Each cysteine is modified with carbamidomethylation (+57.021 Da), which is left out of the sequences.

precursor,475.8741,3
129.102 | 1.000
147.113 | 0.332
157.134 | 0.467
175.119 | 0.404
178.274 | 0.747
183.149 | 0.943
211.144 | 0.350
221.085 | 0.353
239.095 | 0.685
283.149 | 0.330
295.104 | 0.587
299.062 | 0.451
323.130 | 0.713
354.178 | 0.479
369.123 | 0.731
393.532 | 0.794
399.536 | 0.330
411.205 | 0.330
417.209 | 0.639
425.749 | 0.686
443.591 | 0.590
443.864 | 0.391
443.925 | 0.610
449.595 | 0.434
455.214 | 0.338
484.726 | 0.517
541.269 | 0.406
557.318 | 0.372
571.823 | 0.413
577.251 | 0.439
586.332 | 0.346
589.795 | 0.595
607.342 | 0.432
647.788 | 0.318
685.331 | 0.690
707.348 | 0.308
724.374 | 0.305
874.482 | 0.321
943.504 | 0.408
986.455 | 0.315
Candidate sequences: unassigned

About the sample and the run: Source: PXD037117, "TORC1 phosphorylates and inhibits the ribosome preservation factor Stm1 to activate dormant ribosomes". Species listed for the study: Saccharomyces cerevisiae and Homo sapiens. Acquired on Orbitrap Fusion Lumos.